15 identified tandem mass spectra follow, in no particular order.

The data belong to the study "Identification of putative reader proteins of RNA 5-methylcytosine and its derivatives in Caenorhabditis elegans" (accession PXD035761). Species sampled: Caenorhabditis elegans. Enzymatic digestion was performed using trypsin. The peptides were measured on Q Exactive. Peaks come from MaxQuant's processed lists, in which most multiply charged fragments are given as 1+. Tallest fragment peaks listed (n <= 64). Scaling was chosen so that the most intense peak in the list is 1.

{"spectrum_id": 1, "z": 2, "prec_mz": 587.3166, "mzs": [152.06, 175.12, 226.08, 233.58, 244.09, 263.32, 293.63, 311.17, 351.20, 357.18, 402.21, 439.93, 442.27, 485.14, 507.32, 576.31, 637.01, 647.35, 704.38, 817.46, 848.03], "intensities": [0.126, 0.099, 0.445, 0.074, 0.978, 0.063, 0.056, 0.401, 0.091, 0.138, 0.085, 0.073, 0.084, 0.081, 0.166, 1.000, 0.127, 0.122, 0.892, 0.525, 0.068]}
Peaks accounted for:
351.20: y3 +GFK
576.31: y6 +PGA
647.35: y7 +A
704.38: y8 +G
817.46: y9 +L
244.09: b2 +EN
357.18: b3 +I
226.08: b2-H2O
Putative IDs:
* ENILGAPGAGFK, 99%
Calculated mass: 1172.6190 Da; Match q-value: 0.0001; Neutral mass: 1172.619 Da

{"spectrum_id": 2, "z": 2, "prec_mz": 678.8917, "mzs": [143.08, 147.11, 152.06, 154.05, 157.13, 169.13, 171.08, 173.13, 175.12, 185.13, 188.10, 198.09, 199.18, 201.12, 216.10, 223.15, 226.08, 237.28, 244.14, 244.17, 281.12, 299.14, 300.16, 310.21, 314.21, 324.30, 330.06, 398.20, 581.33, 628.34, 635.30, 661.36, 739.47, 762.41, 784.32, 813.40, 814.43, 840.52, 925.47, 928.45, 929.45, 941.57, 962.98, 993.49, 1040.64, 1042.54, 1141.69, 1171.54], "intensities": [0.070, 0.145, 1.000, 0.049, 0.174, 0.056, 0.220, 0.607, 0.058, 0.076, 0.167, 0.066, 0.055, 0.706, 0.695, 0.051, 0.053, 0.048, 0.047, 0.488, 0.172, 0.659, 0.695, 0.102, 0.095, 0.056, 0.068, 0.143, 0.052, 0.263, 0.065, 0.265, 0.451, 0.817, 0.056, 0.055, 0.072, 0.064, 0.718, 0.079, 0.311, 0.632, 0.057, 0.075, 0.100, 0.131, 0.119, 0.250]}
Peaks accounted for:
147.11: y1 +K
244.17: y2 +P
739.47: y7
840.52: y8 +T
941.57: y9 +T
1040.64: y10 +V
1141.69: y11 +T
216.10: b2 +NT
814.43: b8
198.09: b2-H2O
299.14: b3-H2O
398.20: b4-H2O
188.10: a2
300.16: int(TTP)
310.21: int(PVL)
Putative IDs:
* NTTVTTPVLSVPK, 99%
Calculated mass: 1355.7660 Da; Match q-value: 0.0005; Neutral mass: 1355.769 Da

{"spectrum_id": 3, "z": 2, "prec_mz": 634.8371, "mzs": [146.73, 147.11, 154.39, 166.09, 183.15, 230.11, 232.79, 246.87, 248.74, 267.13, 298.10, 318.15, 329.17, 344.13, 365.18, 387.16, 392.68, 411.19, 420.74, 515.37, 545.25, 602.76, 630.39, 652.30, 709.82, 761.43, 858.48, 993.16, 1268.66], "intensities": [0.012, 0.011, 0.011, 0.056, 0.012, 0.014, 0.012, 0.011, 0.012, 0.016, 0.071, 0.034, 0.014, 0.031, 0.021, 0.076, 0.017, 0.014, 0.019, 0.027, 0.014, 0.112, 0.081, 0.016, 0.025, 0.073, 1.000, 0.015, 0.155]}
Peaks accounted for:
147.11: y1 +K
515.37: y4 +VLR
630.39: y5 +D
761.43: y6 +M
858.48: y7 +P
298.10: b3 +(-17.03)-QGE
411.19: b4 +L
420.74: y7-H2O++
1268.66: parent
344.13: int(PMD)
Putative IDs:
* (-17.03)-QGELPMDVLRK, 99%
Calculated mass: 1267.6595 Da; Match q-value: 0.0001; Neutral mass: 1267.660 Da

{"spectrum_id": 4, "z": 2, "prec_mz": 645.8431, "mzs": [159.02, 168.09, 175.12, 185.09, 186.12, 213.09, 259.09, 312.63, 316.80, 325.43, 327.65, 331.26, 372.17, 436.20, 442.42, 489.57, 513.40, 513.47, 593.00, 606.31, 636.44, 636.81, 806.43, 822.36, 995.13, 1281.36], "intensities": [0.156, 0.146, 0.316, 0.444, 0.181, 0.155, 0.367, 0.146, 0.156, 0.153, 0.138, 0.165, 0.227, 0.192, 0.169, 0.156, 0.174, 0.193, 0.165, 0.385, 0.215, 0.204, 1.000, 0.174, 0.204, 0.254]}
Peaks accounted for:
436.20: y4
606.31: y6 +GL
806.43: y8 +SL
259.09: b2 +EE
372.17: b3 +L
Putative IDs:
* EELLSLGLSDSK, 90%
Calculated mass: 1289.6715 Da; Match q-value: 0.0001; Neutral mass: 1289.672 Da

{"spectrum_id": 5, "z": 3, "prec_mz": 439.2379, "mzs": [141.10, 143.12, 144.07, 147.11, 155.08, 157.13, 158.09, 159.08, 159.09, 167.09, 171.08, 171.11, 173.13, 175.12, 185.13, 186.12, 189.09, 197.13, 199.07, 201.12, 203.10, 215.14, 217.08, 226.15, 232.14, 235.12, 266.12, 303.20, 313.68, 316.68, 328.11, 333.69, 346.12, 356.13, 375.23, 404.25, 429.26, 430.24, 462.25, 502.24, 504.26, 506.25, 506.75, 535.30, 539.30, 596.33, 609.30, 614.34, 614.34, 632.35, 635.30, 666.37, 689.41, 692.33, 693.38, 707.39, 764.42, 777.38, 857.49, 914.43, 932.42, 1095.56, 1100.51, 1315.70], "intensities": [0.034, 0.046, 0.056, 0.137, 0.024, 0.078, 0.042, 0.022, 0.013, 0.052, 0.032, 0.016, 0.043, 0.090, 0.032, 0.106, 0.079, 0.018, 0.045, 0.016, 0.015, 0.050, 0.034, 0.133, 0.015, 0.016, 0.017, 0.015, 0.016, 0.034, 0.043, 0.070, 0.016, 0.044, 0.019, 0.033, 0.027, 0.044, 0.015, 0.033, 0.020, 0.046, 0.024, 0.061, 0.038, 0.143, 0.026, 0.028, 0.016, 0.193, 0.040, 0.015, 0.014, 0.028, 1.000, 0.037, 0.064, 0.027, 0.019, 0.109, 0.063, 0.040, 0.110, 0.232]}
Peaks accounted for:
147.11: y1 +K
535.30: y5
632.35: y6 +P
316.68: y6++
857.49: y8 +PK
429.26: y8++
217.08: b2 +DT
346.12: b3 +E
199.07: b2-H2O
328.11: b3-H2O
189.09: a2
1315.70: parent
Putative IDs:
* DTEIPKPPPGHK, 99%
Calculated mass: 1314.6932 Da; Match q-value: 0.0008; Neutral mass: 1314.692 Da

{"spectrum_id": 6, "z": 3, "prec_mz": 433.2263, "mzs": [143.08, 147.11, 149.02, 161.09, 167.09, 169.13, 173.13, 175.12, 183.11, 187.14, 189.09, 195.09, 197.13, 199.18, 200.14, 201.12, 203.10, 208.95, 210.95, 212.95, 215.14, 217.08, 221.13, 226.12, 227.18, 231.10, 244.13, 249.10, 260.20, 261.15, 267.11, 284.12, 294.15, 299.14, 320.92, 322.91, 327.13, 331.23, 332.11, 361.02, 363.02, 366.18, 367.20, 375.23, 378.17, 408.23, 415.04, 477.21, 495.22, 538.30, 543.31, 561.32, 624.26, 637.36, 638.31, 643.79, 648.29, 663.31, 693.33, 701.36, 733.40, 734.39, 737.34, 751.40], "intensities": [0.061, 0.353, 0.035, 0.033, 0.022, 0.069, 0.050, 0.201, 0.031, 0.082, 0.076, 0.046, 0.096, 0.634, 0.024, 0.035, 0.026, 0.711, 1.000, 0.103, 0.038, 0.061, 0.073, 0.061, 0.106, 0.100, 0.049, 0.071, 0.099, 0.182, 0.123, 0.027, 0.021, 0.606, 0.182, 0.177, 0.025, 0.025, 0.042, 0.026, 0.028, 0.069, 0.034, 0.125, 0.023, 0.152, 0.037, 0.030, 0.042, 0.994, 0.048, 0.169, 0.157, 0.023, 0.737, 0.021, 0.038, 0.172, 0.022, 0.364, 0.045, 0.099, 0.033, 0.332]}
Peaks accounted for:
147.11: y1 +K
260.20: y2 +L
331.23: y3 +A
561.32: y5 +ET
267.11: b2 +EH
366.18: b3 +V
495.22: b4 +E
624.26: b5 +E
737.34: b6 +I
543.31: y5-H2O
249.10: b2-H2O
477.21: b4-H2O
Putative IDs:
* EHVEEIETALK, 90%
Calculated mass: 1296.6561 Da; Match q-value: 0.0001; Neutral mass: 1296.657 Da

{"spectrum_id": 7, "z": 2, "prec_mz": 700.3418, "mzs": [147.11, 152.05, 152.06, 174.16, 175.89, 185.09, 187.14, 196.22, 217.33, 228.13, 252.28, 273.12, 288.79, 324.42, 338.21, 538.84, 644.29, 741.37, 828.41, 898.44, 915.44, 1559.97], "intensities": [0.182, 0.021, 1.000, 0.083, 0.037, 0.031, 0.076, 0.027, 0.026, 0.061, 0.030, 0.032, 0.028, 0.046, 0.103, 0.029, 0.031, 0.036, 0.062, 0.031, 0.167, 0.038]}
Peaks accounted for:
147.11: y1 +K
741.37: y7
828.41: y8 +S
915.44: y9 +S
338.21: b3 +(-17.03)-QIL
Putative IDs:
* (-17.03)-QILM(+15.99)SSGSTTFTK, 90%
Calculated mass: 1398.6701 Da; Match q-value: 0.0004; Neutral mass: 1398.669 Da

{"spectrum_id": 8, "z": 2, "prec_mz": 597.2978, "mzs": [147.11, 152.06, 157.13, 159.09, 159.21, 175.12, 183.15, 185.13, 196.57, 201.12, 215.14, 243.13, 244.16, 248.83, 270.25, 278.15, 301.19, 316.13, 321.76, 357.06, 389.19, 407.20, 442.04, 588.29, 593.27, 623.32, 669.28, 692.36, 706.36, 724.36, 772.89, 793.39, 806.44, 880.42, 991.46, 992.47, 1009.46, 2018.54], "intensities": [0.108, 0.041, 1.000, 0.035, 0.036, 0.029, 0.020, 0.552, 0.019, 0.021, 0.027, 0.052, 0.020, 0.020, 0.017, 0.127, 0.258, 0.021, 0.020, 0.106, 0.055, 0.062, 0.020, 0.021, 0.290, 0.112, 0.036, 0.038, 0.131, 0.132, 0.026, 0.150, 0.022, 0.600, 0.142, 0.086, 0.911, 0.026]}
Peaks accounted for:
147.11: y1 +K
278.15: y2 +M
407.20: y3 +E
593.27: y4 +W
706.36: y5 +L
793.39: y6 +S
880.42: y7 +S
1009.46: y8 +E
185.13: b2 +AL
389.19: y3-H2O
991.46: y8-H2O
157.13: a2
588.29: parent-H2O++
201.12: int(SL)
215.14: int(LE-CO)
243.13: int(LE)
159.09: imm W
Putative IDs:
* ALESSLWEMK, 99%
Calculated mass: 1192.5798 Da; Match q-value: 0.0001; Neutral mass: 1192.581 Da

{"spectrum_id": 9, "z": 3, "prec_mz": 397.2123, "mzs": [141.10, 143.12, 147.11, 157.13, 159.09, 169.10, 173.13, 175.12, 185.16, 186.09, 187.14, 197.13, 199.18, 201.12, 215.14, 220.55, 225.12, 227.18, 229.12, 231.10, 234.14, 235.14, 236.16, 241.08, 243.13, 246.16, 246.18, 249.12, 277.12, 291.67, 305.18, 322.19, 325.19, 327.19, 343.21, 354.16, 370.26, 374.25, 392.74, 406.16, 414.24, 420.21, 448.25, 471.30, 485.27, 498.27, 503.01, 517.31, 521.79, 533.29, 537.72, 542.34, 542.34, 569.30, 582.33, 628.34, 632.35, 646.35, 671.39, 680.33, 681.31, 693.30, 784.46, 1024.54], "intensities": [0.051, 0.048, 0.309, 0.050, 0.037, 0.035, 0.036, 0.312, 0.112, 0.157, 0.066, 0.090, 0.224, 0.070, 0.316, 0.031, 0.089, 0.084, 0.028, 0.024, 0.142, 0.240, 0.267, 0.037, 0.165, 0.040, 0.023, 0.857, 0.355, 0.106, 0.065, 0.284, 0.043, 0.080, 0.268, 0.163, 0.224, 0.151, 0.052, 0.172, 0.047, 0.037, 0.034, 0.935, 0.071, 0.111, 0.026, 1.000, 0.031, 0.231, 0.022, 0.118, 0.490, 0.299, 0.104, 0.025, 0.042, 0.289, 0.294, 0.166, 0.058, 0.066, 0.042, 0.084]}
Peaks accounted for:
147.11: y1 +K
374.25: y3 +AR
471.30: y4 +P
236.16: y4++
542.34: y5 +A
671.39: y6 +E
784.46: y7 +L
392.74: y7++
277.12: b2 +FE
406.16: b3 +E
327.19: y6-H2O++
448.25: y8-H2O++
1024.54: y9-H2O
249.12: a2
Putative IDs:
* FEELEAPARK, 99%
Calculated mass: 1188.6139 Da; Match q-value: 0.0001; Neutral mass: 1188.615 Da

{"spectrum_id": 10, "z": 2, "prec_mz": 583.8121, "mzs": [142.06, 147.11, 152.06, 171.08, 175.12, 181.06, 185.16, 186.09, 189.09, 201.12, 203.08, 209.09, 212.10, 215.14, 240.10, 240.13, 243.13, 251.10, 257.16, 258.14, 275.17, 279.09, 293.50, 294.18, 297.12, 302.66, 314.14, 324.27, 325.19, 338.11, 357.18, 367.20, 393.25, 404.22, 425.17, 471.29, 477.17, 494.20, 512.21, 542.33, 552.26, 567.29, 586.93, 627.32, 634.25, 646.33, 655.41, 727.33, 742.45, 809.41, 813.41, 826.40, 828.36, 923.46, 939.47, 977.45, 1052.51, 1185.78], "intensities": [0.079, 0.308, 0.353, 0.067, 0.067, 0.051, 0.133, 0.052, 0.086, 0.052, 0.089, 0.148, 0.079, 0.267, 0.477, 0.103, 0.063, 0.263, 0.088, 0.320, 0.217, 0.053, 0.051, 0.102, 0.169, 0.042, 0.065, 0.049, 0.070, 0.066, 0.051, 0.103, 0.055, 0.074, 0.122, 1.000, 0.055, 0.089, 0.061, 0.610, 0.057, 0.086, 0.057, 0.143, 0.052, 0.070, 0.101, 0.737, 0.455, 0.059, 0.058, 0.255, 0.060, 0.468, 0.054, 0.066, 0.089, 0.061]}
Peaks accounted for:
147.11: y1 +K
275.17: y2 +Q
471.29: y4 +PV
542.33: y5 +A
655.41: y6 +I
742.45: y7 +S
240.10: b2 +(-17.03)-QQ
297.12: b3 +G
425.17: b4 +Q
512.21: b5 +S
257.16: y2-H2O
258.14: y2-NH3
494.20: b5-H2O
212.10: a2
186.09: int(QG)
201.12: int(SI)
314.14: int(QGQ)
325.19: int(PVQ)
Putative IDs:
* (-17.03)-QQGQSIAPVQK, 99%
Calculated mass: 1165.6091 Da; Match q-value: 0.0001; Neutral mass: 1165.610 Da

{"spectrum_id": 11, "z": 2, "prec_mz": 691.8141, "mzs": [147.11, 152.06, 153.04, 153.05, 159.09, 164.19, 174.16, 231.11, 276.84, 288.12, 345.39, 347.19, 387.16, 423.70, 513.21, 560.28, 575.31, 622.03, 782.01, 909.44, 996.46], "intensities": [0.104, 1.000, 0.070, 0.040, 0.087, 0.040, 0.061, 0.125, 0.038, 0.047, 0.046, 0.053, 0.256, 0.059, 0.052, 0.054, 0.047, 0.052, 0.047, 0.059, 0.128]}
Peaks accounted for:
147.11: y1 +K
347.19: y3 +AE
575.31: y5 +VE
909.44: y8 +GNY
996.46: y9 +S
387.16: b3 +(-17.03)-QFQ
513.21: b5-H2O
231.11: a2
Putative IDs:
* (-17.03)-QFQSGNYVEAEK, 90%
Calculated mass: 1381.6150 Da; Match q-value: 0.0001; Neutral mass: 1381.614 Da

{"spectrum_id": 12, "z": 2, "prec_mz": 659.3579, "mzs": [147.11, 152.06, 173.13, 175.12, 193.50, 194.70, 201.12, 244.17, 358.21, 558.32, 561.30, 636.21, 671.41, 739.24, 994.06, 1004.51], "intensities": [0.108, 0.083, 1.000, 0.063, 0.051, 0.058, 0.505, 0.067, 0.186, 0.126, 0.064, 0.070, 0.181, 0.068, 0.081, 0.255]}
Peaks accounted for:
147.11: y1 +K
244.17: y2 +P
358.21: y3 +N
558.32: y5 +TV
671.41: y6 +L
1004.51: y9 +DSM
201.12: b2 +SL
173.13: a2
Putative IDs:
* SLIDSMLTVNPK, 99%
Calculated mass: 1316.7010 Da; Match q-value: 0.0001; Neutral mass: 1316.701 Da

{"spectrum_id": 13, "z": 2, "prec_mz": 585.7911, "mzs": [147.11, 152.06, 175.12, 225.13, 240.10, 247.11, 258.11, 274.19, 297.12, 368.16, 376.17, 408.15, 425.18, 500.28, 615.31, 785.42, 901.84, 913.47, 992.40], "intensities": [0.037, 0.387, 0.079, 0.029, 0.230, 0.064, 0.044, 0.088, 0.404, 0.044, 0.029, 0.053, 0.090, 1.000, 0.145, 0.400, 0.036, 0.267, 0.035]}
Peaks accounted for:
175.12: y1 +R
274.19: y2 +V
500.28: y4 +PE
615.31: y5 +D
785.42: y7 +GL
913.47: y9 +GA
258.11: b2 +EQ
240.10: b2-H2O
297.12: b3-H2O
368.16: b4-H2O
425.18: b5-H2O
Putative IDs:
* EQGAGLDPEVR, 99%
Calculated mass: 1169.5677 Da; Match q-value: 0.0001; Neutral mass: 1169.568 Da

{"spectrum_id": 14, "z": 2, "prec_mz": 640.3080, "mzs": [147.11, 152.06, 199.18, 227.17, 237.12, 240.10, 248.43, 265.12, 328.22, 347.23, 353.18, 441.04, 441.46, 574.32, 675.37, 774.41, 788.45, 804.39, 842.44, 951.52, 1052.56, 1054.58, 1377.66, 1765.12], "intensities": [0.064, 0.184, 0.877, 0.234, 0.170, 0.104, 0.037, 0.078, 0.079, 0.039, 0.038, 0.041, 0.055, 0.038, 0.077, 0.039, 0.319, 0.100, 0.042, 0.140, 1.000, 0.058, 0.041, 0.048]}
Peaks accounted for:
147.11: y1 +K
347.23: y3 +SL
227.17: b2 +II
199.18: a2
Putative IDs:
* IIDEMDSESLK, 90%
Calculated mass: 1278.6013 Da; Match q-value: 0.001; Neutral mass: 1278.601 Da

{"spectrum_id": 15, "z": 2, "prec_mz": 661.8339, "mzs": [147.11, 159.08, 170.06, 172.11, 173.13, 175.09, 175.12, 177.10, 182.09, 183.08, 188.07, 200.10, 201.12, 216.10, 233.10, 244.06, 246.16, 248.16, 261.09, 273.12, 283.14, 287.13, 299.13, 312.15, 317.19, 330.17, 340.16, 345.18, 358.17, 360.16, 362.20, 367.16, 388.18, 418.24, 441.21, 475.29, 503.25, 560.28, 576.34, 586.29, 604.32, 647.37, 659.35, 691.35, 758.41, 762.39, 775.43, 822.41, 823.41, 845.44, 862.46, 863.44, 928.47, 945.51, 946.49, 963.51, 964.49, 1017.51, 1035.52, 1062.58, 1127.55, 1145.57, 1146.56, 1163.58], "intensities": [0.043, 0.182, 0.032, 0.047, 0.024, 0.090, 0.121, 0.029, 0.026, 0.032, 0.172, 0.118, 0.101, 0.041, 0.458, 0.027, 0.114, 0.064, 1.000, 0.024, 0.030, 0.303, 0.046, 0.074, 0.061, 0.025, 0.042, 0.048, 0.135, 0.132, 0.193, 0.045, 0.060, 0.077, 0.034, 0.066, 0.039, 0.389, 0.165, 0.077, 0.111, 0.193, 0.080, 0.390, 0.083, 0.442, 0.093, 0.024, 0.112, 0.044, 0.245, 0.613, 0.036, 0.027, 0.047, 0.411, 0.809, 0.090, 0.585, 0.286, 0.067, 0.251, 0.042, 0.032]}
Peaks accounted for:
147.11: y1 +K
248.16: y2 +T
362.20: y3 +N
475.29: y4 +I
576.34: y5 +T
647.37: y6 +A
775.43: y7 +Q
862.46: y8 +S
963.51: y9 +T
1062.58: y10 +V
261.09: b2 +ME
360.16: b3 +V
345.18: y3-NH3
758.41: y7-NH3
845.44: y8-NH3
945.51: y9-H2O
946.49: y9-NH3
233.10: a2
287.13: int(SQA)
388.18: int(TSQA)
Putative IDs:
* MEVTSQATINTK, 99%
Calculated mass: 1321.6548 Da; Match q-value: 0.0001; Neutral mass: 1321.653 Da